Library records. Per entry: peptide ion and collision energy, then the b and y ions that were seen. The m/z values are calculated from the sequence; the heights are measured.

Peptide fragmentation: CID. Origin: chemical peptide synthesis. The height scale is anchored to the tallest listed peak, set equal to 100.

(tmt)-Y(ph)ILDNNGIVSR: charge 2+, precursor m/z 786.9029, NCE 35
-----
759.411	100 = y7
814.395	92 = b4
473.200	16 = b1
1100.606	16 = y10
699.368	14 = b3
874.438	12 = y8
987.522	12 = y9
1212.586	11 = b8
586.284	10 = b2
531.325	9 = y5
1311.655	9 = b9
645.368	7 = y6
1042.481	7 = b6
1099.502	7 = b7
928.438	6 = b5
361.219	5 = y3
474.303	5 = y4
262.151	4 = y2
1398.687	3 = b10
-----

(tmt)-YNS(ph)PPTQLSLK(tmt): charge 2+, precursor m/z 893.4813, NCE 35
-----
576.392	100 = y3
1112.688	98 = y8
376.276	4 = y1
393.234	4 = b1
689.476	4 = y4
507.276	3 = b2
817.534	2 = y5
1015.635	2 = y7
1210.571	2 = b8
1279.686	2 = y9
489.360	1 = y2
508.321	1 = y7^2
556.847	1 = y8^2
674.275	1 = b3
918.582	1 = y6
1097.487	1 = b7
1393.729	1 = y10
-----

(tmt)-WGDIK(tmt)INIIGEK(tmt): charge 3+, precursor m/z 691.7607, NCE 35
-----
743.492	100 = y9^2
643.387	57 = b7^2
588.298	55 = b3
562.340	35 = y3
756.471	33 = b9^2
675.424	24 = y4
699.929	21 = b8^2
586.366	20 = b6^2
829.516	18 = y11^2
529.824	16 = b5^2
849.503	14 = b11^2
376.276	10 = y1
788.508	9 = y5
902.551	9 = y6
784.982	7 = b10^2
416.250	5 = b1
1015.635	5 = y7
505.318	3 = y2
701.382	2 = b4
801.006	2 = y10^2
-----

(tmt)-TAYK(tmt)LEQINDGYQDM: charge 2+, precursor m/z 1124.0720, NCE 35
-----
817.961	100 = b10^2
958.967	84 = y14^2
1049.547	83 = b14^2
992.033	51 = b13^2
846.472	36 = b11^2
1083.441	35 = y9
1164.703	17 = b6
760.448	16 = b9^2
1405.846	14 = b8
646.884	13 = b7^2
703.426	13 = b8^2
1035.660	13 = b5
928.004	11 = b12^2
1292.761	11 = b7
922.576	10 = b4
331.218	3 = b1
402.255	3 = b2
556.207	3 = y4
565.318	3 = b3
842.299	3 = y7
923.448	3 = y13^2
1212.484	3 = y10
1634.915	3 = b10
1855.000	3 = b12
728.256	2 = y6
841.917	2 = y12^2
955.383	2 = y8
1519.888	2 = b9
-----

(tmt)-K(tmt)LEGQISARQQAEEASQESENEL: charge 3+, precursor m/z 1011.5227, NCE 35
-----
1221.653	100 = b18^2
1049.586	84 = b15^2
949.547	73 = b13^2
1157.132	59 = b17^2
1329.690	59 = b20^2
849.507	47 = b11^2
1093.103	47 = b16^2
885.025	43 = b12^2
886.576	29 = b4
1265.169	27 = b19^2
1386.712	18 = b21^2
953.425	16 = y17^2
1014.635	16 = b5
785.477	14 = b10^2
721.448	12 = b9^2
507.821	10 = b5^2
700.512	10 = b2
415.281	8 = b3^2
829.555	8 = b3
935.395	8 = y8
1014.068	8 = b14^2
564.363	6 = b6^2
607.879	6 = b7^2
848.363	6 = y7
909.909	6 = y16^2
587.428	4 = b1
591.262	4 = y5
720.305	4 = y6
1127.719	4 = b6
1135.475	4 = y10
1223.570	4 = y22^2
1264.518	4 = y11
643.398	2 = b8^2
1214.751	2 = b7
1335.555	2 = y12
-----

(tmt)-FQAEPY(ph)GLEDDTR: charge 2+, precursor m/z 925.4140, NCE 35
-----
705.377	100 = b4
1145.451	68 = y9
1574.661	47 = b11
276.167	25 = y2
505.297	25 = b2
576.334	24 = b3
1459.634	19 = b10
1345.531	17 = y11
377.239	13 = b1
506.221	11 = y4
391.194	10 = y3
1344.607	10 = b9
805.369	7 = y7
1048.398	6 = y8
1215.565	6 = b8
1045.459	5 = b6
635.263	4 = y5
802.430	3 = b5
1102.481	3 = b7
673.269	2 = y11^2
748.347	2 = y6
1675.709	2 = b12
573.229	1 = y9^2
1274.494	1 = y10
1473.589	1 = y12
-----

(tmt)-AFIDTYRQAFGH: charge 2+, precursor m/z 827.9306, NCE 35
-----
676.387	100 = b4
979.474	81 = y8
750.396	38 = b11^2
677.831	23 = y11^2
721.885	23 = b10^2
448.276	19 = b2
1094.501	19 = y9
1354.654	15 = y11
1499.784	15 = b11
301.207	12 = b1
561.360	12 = b3
1207.585	12 = y10
548.803	8 = b7^2
648.351	8 = b9^2
777.434	8 = b5
940.498	8 = b6
1096.599	8 = b7
1442.763	8 = b10
604.296	4 = y10^2
612.832	4 = b8^2
715.363	4 = y6
878.427	4 = y7
1295.695	4 = b9
-----

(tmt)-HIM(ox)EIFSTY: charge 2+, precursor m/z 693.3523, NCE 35
-----
508.775	100 = b6^2
435.241	85 = b5^2
869.475	69 = b5
1016.544	69 = b6
378.699	23 = b4^2
1103.576	22 = b7
602.815	17 = b8^2
552.292	16 = b7^2
283.129	13 = y2
517.229	12 = y4
756.391	11 = b4
370.161	8 = y3
480.313	6 = b2
627.349	6 = b3
367.229	3 = b1
630.313	3 = y5
906.391	2 = y7
759.356	1 = y6
1019.475	1 = y8
1204.623	1 = b8
-----

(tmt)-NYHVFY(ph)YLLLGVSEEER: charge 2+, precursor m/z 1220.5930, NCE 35
-----
805.369	100 = y7
1144.621	85 = y10
918.453	80 = y8
1522.733	74 = b9
1031.537	67 = y9
1133.502	66 = b6
1635.817	58 = b10
1697.782	58 = y13
743.404	50 = b4
1307.684	47 = y11
644.335	46 = b3
1409.649	43 = b8
1048.990	41 = y16^2
890.472	39 = b5
1296.565	39 = b7
649.279	38 = y5
1550.714	35 = y12
1069.016	32 = b15^2
846.923	31 = b11^2
896.457	25 = b12^2
1004.495	23 = b14^2
1692.839	20 = b11
1933.910	20 = y15
849.395	19 = y13^2
1791.907	19 = b12
761.870	17 = b9^2
433.204	16 = y3
748.347	16 = y6
818.412	16 = b10^2
939.973	15 = b13^2
705.328	14 = b8^2
898.929	14 = y14^2
967.458	14 = y15^2
507.276	13 = b2
775.861	12 = y12^2
1796.851	12 = y14
459.730	8 = y8^2
562.247	7 = y4
654.346	7 = y11^2
1878.939	7 = b13
516.272	6 = y9^2
344.213	2 = b1
-----